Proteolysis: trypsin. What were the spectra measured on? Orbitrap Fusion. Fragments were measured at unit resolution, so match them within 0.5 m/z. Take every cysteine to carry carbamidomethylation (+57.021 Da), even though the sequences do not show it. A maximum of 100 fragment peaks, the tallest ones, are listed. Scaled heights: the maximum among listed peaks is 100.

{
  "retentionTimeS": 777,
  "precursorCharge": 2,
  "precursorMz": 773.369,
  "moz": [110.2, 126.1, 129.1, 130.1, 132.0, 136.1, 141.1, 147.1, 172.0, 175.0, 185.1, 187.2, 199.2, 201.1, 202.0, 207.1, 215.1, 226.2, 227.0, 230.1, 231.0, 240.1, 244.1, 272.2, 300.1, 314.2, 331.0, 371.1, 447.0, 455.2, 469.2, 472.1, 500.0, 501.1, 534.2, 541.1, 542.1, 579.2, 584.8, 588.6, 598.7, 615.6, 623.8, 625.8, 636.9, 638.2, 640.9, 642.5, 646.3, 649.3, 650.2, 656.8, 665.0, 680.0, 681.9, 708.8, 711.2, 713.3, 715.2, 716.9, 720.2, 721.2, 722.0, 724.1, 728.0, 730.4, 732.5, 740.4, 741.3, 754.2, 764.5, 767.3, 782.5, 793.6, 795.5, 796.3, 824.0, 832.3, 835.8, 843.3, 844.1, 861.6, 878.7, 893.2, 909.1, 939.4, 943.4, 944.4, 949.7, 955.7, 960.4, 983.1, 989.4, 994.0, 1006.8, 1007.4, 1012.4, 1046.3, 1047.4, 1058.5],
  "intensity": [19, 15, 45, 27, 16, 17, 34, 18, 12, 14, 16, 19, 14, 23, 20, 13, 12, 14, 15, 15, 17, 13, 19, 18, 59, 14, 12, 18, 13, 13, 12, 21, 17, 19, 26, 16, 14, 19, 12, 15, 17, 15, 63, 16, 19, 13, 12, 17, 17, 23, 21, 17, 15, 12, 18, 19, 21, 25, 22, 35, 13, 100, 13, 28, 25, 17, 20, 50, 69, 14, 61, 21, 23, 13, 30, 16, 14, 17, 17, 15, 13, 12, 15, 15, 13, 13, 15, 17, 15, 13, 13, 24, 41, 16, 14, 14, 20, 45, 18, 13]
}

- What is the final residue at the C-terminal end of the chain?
  R, that is, arginine.

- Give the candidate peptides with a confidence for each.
  LWAEGPKDDSNSAR [0.99]

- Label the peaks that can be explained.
  y1: 175.0
y5: 534.2
y6: 649.3
y9: 989.4
y10: 1046.3
y12²⁺: 623.8
y13²⁺: 716.9
b2: 300.1
b3: 371.1
b7: 782.5
b9: 1012.4
a2: 272.2
a4: 472.1
y4 or y8²⁺: 447.0
y10 M+1: 1047.4

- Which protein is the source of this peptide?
  Serrate RNA effector molecule homolog (Ars2, Q9V9K7, Drosophila melanogaster), residues 631 to 644 (not unique: other genes encoding it, 1).

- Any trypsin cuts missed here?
  Uncut after K7; total 1.